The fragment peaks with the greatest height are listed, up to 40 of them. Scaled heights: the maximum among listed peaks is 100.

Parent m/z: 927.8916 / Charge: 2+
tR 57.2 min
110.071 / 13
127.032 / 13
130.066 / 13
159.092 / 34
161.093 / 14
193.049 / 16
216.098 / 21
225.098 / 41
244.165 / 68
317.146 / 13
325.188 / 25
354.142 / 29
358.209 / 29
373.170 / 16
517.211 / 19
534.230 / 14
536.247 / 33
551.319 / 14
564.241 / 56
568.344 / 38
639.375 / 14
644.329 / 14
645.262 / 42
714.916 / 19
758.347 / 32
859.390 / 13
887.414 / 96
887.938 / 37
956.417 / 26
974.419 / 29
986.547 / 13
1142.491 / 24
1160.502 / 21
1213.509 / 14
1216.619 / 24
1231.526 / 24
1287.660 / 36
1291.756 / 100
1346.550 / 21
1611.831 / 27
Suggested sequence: SHEYQLESWADSQTSS (high)
Elemental formula: C78H111N21O32
Monoisotopic mass: 1853.7704 Da
Precursor mass error: -0.9 ppm
Share of listed intensity explained: 29%
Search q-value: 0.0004
From protein: Alpha-2-macroglobulin-like protein 1 (A2ML1, A8K2U0)
Residues: 829-844
Order not fixed by the main ion series: S1-H2, Y4-Q5, E7-S8, D11-S16
Peak assignments: b5 = 645.262 | b2 = 225.098 | W immonium = 159.092 | b6 = 758.347 | b8 = 974.419 | b3 = 354.142 | b8-H2O = 956.417 | b9-H2O = 1142.491 | b10 = 1231.526 | b9 = 1160.502 | H immonium = 110.071 | int. SQT = 317.146

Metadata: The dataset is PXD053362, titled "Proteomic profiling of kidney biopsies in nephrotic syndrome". Origin (species): Homo sapiens. Kidney biopsies from children and adults with idiopathic nephrotic syndrome, classified as minimal change disease or focal segmental glomerulosclerosis across three age groups, were laser-microdissected into glomeruli and tubulointerstitium and analysed by label-free proteomics. The aim was to find proteomic patterns related to histological pattern and age. The sample: material: laser-microdissected kidney biopsy tissue (FFPE); clinical group: idiopathic nephrotic syndrome. Protease used: trypsin. How were the spectra acquired? On Orbitrap Exploris 480, using HCD.